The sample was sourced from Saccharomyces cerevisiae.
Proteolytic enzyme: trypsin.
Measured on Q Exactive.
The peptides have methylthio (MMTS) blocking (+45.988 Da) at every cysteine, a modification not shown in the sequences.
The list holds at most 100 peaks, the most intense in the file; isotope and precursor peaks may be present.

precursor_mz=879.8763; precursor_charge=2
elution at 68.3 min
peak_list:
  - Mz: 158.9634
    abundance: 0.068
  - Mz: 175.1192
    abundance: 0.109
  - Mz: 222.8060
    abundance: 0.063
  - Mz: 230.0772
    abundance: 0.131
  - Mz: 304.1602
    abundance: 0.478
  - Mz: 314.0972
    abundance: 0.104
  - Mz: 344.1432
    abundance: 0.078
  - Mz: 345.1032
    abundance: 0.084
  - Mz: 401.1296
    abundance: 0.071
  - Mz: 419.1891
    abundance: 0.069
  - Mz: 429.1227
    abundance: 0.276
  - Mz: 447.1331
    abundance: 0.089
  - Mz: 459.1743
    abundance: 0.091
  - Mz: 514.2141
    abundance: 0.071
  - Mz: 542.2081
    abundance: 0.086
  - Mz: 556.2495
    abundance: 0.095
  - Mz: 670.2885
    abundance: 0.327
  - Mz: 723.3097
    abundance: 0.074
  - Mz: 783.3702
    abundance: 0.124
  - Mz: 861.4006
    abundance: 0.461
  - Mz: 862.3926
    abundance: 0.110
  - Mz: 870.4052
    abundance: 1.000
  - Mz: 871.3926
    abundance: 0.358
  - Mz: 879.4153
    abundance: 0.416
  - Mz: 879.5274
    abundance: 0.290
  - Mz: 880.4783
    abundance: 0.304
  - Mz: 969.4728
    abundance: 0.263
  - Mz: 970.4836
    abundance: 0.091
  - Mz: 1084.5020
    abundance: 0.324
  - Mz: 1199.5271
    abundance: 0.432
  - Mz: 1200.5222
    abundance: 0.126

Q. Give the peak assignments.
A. y1 = 175.1192, y2 = 304.1602, b3-H2O = 314.0972, int(DDL) = 344.1432, y3 = 419.1891, b4-H2O = 429.1227, b4 = 447.1331, int(DDLD) = 459.1743, b5-H2O = 542.2081, y4 = 556.2495, y5 = 670.2885, y6 = 783.3702, y7 = 870.4052, y8 = 969.4728, y8 isotope = 970.4836, y9 = 1084.5020, y10 = 1199.5271, y10 isotope = 1200.5222

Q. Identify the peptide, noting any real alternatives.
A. ESDDLDDVSLNHDER
Confidence: 0.99

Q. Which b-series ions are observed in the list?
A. b4.

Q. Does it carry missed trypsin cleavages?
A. None.